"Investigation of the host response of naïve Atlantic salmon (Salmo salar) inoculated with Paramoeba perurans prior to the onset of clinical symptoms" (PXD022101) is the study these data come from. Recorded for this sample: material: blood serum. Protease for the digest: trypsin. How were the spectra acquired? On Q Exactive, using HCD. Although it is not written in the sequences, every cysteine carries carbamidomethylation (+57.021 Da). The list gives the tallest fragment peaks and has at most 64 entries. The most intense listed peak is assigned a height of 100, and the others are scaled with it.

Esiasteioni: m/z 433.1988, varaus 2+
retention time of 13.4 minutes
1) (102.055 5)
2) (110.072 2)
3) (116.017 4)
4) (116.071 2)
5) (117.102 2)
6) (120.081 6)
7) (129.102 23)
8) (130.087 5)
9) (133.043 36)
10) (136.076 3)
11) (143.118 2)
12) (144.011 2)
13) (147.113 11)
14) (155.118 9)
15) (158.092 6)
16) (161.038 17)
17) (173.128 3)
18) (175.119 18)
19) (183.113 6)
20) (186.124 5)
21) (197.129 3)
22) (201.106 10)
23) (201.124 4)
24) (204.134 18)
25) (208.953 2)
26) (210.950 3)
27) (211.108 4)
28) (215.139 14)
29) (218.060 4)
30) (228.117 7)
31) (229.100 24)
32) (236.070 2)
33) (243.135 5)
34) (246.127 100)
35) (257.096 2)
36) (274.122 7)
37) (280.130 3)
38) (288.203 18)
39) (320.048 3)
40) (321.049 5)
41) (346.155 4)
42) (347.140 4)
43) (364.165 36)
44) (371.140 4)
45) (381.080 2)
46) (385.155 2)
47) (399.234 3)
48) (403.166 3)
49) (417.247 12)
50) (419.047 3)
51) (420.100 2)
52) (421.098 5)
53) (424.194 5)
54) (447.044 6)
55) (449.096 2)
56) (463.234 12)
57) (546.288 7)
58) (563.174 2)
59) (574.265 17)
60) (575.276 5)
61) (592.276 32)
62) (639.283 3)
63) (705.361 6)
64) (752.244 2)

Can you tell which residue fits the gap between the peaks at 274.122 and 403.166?
It works out to 129.044, which fits glutamate (E) (residue mass 129.043).

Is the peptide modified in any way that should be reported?
None.

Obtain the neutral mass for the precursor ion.
Neutral mass = 2 × (m/z − 1.00728) = 864.383 Da.

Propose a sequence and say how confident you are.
{"CIEVCGK": 0.99}

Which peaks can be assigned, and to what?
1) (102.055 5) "immonium E"
2) (110.072 2) "n/a"
3) (116.017 4) "n/a"
4) (116.071 2) "n/a"
5) (117.102 2) "n/a"
6) (120.081 6) "n/a"
7) (129.102 23) "y1-H2O"
8) (130.087 5) "y1-NH3"
9) (133.043 36) "a1"
10) (136.076 3) "n/a"
11) (143.118 2) "n/a"
12) (144.011 2) "n/a"
13) (147.113 11) "y1"
14) (155.118 9) "n/a"
15) (158.092 6) "n/a"
16) (161.038 17) "n/a"
17) (173.128 3) "n/a"
18) (175.119 18) "n/a"
19) (183.113 6) "n/a"
20) (186.124 5) "y2-H2O"
21) (197.129 3) "n/a"
22) (201.106 10) "n/a"
23) (201.124 4) "n/a"
24) (204.134 18) "y2"
25) (208.953 2) "n/a"
26) (210.950 3) "n/a"
27) (211.108 4) "n/a"
28) (215.139 14) "int IE-CO"
29) (218.060 4) "int CG"
30) (228.117 7) "n/a"
31) (229.100 24) "n/a"
32) (236.070 2) "n/a"
33) (243.135 5) "int IE"
34) (246.127 100) "a2"
35) (257.096 2) "n/a"
36) (274.122 7) "b2"
37) (280.130 3) "n/a"
38) (288.203 18) "n/a"
39) (320.048 3) "n/a"
40) (321.049 5) "n/a"
41) (346.155 4) "y3-H2O"
42) (347.140 4) "y3-NH3"
43) (364.165 36) "y3"
44) (371.140 4) "n/a"
45) (381.080 2) "n/a"
46) (385.155 2) "b3-H2O"
47) (399.234 3) "n/a"
48) (403.166 3) "b3"
49) (417.247 12) "n/a"
50) (419.047 3) "n/a"
51) (420.100 2) "n/a"
52) (421.098 5) "n/a"
53) (424.194 5) "precursor-H2O(2+)"
54) (447.044 6) "n/a"
55) (449.096 2) "n/a"
56) (463.234 12) "y4"
57) (546.288 7) "n/a"
58) (563.174 2) "n/a"
59) (574.265 17) "y5-H2O"
60) (575.276 5) "n/a"
61) (592.276 32) "y5"
62) (639.283 3) "n/a"
63) (705.361 6) "y6"
64) (752.244 2) "n/a"

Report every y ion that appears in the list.
y1, y2, y3, y4, y5 and y6.